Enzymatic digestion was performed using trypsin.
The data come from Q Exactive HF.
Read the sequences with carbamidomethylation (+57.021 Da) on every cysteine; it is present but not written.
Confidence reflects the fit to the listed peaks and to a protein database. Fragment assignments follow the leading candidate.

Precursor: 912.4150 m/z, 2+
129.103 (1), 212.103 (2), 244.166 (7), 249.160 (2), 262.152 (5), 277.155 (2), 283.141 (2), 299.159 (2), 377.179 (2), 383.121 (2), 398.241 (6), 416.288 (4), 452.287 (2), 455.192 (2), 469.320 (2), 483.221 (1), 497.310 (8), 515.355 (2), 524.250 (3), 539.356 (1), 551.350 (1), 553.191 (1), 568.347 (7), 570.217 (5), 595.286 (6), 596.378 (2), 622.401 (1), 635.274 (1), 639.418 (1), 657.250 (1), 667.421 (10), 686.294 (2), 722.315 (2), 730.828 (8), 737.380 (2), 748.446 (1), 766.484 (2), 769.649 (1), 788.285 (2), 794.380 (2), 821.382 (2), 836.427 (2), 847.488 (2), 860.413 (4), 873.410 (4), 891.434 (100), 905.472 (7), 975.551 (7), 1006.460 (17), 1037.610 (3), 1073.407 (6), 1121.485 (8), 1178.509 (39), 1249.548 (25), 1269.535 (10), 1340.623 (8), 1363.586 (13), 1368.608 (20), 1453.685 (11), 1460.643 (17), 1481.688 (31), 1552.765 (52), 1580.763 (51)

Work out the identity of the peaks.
{"262.152": "y2 +SR", "377.179": "y3 +D", "524.250": "y4 +F", "595.286": "y5 +A", "794.380": "y7 +QA", "891.434": "y8 +P", "1006.460": "y9 +D", "1121.485": "y10 +D", "1178.509": "y11 +G", "1249.548": "y12 +A", "1363.586": "y13 +N", "1460.643": "y14 +P", "730.828": "y14++", "277.155": "b2 +YL", "722.315": "y14-NH3++", "249.160": "a2", "212.103": "int(PN)", "283.141": "int(PNA)", "455.192": "int(PNAGD)", "570.217": "int(PNAGDD)"}

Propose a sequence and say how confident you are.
{"YLSPNAGDDPQAAFDSR": "99%"}

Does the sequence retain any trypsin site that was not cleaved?
No, none.